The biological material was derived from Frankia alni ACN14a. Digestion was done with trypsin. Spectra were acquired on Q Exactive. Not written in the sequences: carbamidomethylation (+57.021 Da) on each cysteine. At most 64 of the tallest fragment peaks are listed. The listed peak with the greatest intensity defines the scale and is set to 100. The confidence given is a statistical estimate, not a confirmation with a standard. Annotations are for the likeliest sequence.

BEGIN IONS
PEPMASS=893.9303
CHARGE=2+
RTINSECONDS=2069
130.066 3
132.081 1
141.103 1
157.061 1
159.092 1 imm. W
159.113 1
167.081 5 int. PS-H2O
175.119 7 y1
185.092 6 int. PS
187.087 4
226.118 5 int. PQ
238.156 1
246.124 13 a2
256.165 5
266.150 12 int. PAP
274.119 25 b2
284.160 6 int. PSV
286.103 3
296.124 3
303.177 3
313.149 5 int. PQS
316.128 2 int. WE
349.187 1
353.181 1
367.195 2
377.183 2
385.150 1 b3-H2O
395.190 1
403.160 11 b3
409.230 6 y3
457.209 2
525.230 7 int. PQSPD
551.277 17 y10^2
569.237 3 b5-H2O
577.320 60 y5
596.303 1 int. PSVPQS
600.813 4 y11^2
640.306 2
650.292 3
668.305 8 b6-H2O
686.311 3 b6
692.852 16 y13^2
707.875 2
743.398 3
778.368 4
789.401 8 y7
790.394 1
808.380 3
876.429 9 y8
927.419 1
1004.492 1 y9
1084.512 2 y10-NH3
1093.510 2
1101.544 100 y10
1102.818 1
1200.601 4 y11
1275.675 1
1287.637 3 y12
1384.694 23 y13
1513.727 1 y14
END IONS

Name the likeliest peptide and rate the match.
SWEPSVPQSPDPAPHR - firm

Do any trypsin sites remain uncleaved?
Zero missed sites.